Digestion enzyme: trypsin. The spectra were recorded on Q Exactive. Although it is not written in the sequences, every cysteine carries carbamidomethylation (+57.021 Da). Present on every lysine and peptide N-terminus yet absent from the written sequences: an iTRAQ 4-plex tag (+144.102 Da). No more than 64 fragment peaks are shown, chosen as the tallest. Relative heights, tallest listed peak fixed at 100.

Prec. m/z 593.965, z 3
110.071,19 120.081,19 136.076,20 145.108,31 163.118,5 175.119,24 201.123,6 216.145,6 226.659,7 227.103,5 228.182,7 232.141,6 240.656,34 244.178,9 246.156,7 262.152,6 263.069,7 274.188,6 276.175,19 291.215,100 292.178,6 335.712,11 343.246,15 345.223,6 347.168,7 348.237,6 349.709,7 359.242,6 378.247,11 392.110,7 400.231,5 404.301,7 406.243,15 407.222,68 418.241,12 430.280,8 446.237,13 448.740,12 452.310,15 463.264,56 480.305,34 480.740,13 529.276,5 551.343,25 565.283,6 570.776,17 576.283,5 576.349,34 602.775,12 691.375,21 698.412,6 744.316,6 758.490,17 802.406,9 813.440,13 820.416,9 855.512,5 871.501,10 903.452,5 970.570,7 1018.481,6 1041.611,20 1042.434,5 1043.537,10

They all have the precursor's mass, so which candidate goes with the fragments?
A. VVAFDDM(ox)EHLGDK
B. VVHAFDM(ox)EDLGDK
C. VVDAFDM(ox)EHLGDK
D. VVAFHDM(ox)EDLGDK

Answer: B
Looking at matched b and y ions, we get 7 for A, 18 for B, 7 for C and 14 for D.

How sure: very strong, 99%
Marked peaks:
m/z 291.215: y1
m/z 406.243: y2
m/z 463.264: y3
m/z 576.349: y4
m/z 691.375: y5
m/z 820.416: y6
m/z 244.178: b1
m/z 343.246: b2
m/z 480.305: b3
m/z 240.656: b3++
m/z 551.343: b4
m/z 276.175: b4++
m/z 698.412: b5
m/z 349.709: b5++
m/z 813.440: b6
m/z 407.222: b6++
m/z 480.740: b7++
m/z 602.775: b9++
m/z 274.188: y1-NH3
m/z 446.237: y3-NH3
m/z 802.406: y6-H2O
m/z 903.452: y7-CH4SO
m/z 1018.481: y8-CH4SO
m/z 452.310: a3
m/z 263.069: int. DM(ox)
m/z 392.110: int. DM(ox)E
m/z 110.071: immonium H
m/z 120.081: immonium F
m/z 145.108: cleaved tag